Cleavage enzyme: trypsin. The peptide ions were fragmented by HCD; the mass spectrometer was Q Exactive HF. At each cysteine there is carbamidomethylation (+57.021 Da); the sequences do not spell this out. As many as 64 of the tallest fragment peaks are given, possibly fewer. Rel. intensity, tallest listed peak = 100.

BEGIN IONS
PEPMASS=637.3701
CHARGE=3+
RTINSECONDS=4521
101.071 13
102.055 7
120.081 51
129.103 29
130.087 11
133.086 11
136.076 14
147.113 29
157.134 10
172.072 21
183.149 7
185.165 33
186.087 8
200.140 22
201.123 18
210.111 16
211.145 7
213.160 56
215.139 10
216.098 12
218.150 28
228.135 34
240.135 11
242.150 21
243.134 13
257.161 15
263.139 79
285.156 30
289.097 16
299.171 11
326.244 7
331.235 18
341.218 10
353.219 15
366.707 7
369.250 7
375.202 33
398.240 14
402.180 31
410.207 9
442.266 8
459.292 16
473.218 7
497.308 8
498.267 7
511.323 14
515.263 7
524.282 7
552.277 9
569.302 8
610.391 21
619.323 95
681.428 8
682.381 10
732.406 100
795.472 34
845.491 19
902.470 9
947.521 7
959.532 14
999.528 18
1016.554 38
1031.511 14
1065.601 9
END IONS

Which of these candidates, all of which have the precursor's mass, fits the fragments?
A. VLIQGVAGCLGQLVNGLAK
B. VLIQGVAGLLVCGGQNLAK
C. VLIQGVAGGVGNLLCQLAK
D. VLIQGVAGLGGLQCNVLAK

(C)
For the b and y ions, the match counts are 8 for A, 8 for B, 17 for C and 8 for D.

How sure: very high, 99%
Marked peaks:
- 101.071: Q immonium
- 129.103: y1-H2O
- 130.087: y1-NH3
- 147.113: y1
- 172.072: int GN
- 185.165: a2
- 186.087: int QG
- 200.140: y2-H2O
- 201.123: y2-NH3
- 213.160: b2
- 218.150: y2
- 228.135: int NL
- 242.150: int IQ
- 285.156: int QGV
- 289.097: int CQ
- 299.171: int IQG
- 326.244: b3
- 331.235: y3
- 341.218: int NLL
- 366.707: y6(2+)
- 398.240: int IQGV
- 402.180: int LCQ
- 442.266: y4-NH3
- 459.292: y4
- 473.218: int CQLA
- 511.323: b5
- 515.263: int LLCQ
- 610.391: b6
- 619.323: y5
- 681.428: b7
- 732.406: y6
- 795.472: b9
- 845.491: y7
- 959.532: y8
- 999.528: y9-NH3
- 1016.554: y9
- 1065.601: b12